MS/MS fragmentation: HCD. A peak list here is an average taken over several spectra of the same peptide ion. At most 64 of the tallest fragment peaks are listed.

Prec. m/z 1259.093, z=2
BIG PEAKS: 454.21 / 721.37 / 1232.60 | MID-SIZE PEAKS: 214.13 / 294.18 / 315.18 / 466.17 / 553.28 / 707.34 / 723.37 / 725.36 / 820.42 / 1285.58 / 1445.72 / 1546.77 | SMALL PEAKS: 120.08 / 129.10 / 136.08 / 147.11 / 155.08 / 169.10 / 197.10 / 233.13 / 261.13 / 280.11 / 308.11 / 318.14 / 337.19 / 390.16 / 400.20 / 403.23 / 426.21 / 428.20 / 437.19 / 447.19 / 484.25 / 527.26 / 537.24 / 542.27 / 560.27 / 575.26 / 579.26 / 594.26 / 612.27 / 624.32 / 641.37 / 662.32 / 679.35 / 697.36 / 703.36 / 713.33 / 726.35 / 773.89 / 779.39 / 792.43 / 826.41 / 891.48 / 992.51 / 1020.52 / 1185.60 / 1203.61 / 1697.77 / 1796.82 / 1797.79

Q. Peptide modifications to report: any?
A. Yes. What should be reported: trioxidation on C8 and carbamidomethylation on C20.

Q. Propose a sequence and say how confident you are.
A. {"LGPYEFIC[Trioxidation]TGRPDEGIPAVC[Carbamidomethyl]FK": "very strong"}

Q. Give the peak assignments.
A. 721.37 = y6; 1232.60 = y11; 454.21 = y3; 1445.72 = y13; 723.37 = y13^2; 553.28 = y4; 214.13 = GR internal; 820.42 = b7; 466.17 = C[Trioxidation]TGR internal; 707.34 = b6; 1285.58 = b11; 1546.77 = y14; 294.18 = y2; 315.18 = TGR internal; 428.20 = PAVC[Carbamidomethyl] internal; 773.89 = y14^2; 390.16 = PYE internal; 233.13 = PY-CO internal; 1020.52 = y9; 1697.77 = y15; 280.11 = C[Carbamidomethyl]F-CO internal; 891.48 = y8; 169.10 = PA internal; 537.24 = PYEF internal; 447.19 = GPYE internal; 147.11 = y1; 560.27 = b5; 426.21 = GRPD internal; 792.43 = a7; 129.10 = y1-H2O; 624.32 = y5; 308.11 = C[Carbamidomethyl]F internal; 679.35 = a6; 575.26 = PAVC[Carbamidomethyl]F internal; 1796.82 = b16; 542.27 = b5-H2O; 318.14 = GPY internal; 261.13 = PY internal; 155.08 = GP internal; 120.08 = immonium F; 136.08 = immonium Y; 437.19 = y3-NH3

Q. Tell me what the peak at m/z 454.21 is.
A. m/z 454.21 is assigned as y3, that is, the last 3 residues (CFK), charge 1+.